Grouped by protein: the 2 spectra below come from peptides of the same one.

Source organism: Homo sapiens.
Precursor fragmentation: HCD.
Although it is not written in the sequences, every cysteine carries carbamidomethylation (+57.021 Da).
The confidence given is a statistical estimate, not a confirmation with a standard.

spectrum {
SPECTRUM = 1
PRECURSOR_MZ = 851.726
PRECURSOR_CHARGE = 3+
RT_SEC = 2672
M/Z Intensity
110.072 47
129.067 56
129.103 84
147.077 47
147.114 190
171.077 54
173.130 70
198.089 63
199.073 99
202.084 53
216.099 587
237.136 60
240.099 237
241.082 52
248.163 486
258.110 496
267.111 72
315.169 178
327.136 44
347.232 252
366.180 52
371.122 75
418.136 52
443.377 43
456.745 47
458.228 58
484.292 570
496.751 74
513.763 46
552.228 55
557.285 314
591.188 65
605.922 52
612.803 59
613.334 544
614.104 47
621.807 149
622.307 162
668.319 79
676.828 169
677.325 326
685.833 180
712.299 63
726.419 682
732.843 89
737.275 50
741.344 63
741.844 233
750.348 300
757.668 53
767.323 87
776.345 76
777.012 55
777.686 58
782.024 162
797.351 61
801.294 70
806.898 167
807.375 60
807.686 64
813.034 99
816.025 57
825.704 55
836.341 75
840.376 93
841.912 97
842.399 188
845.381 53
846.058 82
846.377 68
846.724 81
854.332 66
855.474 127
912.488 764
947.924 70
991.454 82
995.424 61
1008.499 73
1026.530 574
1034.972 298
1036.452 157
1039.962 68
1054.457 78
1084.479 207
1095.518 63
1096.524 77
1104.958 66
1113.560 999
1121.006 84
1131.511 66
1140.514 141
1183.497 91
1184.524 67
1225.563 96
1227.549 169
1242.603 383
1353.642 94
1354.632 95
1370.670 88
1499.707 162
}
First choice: [Acetyl]-CSQVSSYSLEQESNGEIEHVTK, 0.99
Ion assignments:
110.072: Imm-H
129.103: y(1)-H2O
147.114: y(1)
198.089: internal SQ-H2O
202.084: internal SN
216.099: internal SQ
237.136: internal HV
240.099: internal EQ-H2O
248.163: y(2)
258.110: internal EQ
267.111: internal EH
315.169: internal SQV
347.232: y(3)
366.180: internal EHV
418.136: b(3)
456.745: y(8)^2
458.228: internal SLEQ
484.292: y(4)
513.763: y(9)^2
557.285: y(10)^2
612.803: y(11)-H2O^2
613.334: y(5)
621.807: y(11)^2
622.307: y(11)^2 iso1
676.828: y(12)-H2O^2
677.325: y(12)-NH3^2
685.833: y(12)^2
726.419: y(6)
741.344: y(13)-H2O^2
741.844: y(13)-NH3^2
750.348: y(13)^2
806.898: y(14)^2
836.341: b(7)-H2O
841.912: y(15)-NH3^2
846.058: p-NH3^3
854.332: b(7)
855.474: y(7)
912.488: y(8)
1026.530: y(9)
1036.452: b(9)-H2O
1054.457: b(9)
1096.524: y(10)-NH3
1113.560: y(10)
1183.497: b(10)
1225.563: y(11)-NH3
1242.603: y(11)
1353.642: y(12)-NH3
1370.670: y(12)
1499.707: y(13)

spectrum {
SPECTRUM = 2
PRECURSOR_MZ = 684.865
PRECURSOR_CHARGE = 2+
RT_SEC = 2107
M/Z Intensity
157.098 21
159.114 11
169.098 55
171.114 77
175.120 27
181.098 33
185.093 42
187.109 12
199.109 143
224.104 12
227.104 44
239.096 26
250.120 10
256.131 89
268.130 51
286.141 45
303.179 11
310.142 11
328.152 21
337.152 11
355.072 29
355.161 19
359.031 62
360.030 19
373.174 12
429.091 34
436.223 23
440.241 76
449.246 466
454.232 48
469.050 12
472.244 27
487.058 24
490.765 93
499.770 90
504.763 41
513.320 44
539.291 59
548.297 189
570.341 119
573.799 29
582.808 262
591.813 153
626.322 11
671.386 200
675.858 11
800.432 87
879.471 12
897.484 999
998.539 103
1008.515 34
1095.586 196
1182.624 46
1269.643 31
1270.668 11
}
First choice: VSSPTPETGPLQR, 0.99
Ion assignments:
157.098: internal SP-CO
159.114: a(2)
169.098: b(2)-H2O
171.114: internal PT-CO
175.120: y(1)
181.098: internal PT-H2O
185.093: internal SP
187.109: b(2)
199.109: internal PT
227.104: internal PE
256.131: b(3)-H2O
268.130: internal SPT-H2O
286.141: internal SPT
303.179: y(2)
310.142: internal TPE-H2O
328.152: internal TPE
373.174: internal SSPT
440.241: y(8)-H2O^2
449.246: y(8)^2
454.232: b(5)-H2O
472.244: b(5)
490.765: y(9)-H2O^2
499.770: y(9)^2
513.320: y(4)
539.291: y(10)-H2O^2
548.297: y(10)^2
570.341: y(5)
582.808: y(11)-H2O^2
591.813: y(11)^2
626.322: y(12)-H2O^2
671.386: y(6)
675.858: p-H2O^2
800.432: y(7)
879.471: y(8)-H2O
897.484: y(8)
998.539: y(9)
1095.586: y(10)
1182.624: y(11)
1269.643: y(12)

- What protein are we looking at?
  Condensin-2 complex subunit D3 (NCAPD3, P42695).

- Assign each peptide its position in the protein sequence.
  VSSPTPETGPLQR (1327-1339), CSQVSSYSLEQESNGEIEHVTK (1389-1410).

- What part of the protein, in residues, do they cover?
  The sequence coverage is 35 of 1498 residues, equal to 2%.